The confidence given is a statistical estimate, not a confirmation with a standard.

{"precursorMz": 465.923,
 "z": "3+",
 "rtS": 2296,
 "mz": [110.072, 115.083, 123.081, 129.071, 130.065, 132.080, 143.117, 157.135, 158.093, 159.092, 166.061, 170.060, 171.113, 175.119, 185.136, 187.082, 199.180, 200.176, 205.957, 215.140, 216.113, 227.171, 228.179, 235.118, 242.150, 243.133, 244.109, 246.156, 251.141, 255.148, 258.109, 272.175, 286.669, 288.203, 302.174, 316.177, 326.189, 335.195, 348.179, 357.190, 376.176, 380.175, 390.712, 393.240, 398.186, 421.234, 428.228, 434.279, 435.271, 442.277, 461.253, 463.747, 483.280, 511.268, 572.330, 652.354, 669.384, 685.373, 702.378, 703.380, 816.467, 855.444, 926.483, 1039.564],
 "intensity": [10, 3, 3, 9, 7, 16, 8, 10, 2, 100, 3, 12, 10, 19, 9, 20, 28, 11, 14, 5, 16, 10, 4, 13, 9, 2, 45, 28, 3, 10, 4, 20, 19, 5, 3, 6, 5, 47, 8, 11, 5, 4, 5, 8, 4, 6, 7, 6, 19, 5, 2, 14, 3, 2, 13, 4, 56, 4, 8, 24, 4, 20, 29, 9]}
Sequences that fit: {"LGWIAGEPHFIR": "very high"}
Modifications: none; Elemental formula: C67H98N18O15; Share of listed intensity explained: 60%; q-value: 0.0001; Source protein: Aspartate aminotransferase (PF0121, Q8U4G7); Residues: 264-275; Precursor neutral mass: 1394.747 Da; Order taken from the database: L1-G2, G6-E7
Fragment annotation:
110.072: immonium H
143.117: a2
158.093: y1-NH3
159.092: immonium W
171.113: b2
175.119: y1
216.113: int(GW-CO)
235.118: int(PH)
242.150: int(IAG)
244.109: int(GW)
258.109: int(AGE)
286.669: y4 2+
288.203: y2
335.195: y5 2+
357.190: b3
390.712: y6-H2O 2+
428.228: y7 2+
435.271: y3
463.747: y8 2+
572.330: y4
652.354: y5-NH3
669.384: y5
855.444: y7
926.483: y8
1039.564: y9

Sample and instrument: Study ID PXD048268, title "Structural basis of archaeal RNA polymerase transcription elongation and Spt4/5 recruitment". The sample under study is from Pyrococcus furiosus. Recorded for this sample: material: His-tag affinity eluate from cell lysate; genotype: His-tagged rpoD (RNA polymerase subunit D); treatment: pulldown bait: His-tagged RNA polymerase; time: 12 hours growth; medium: half-strength SME with yeast extract, peptone, pyruvate; setting: 95 °C, anaerobic. Enzyme: trypsin. Measurements were performed with Q Exactive HF as the instrument.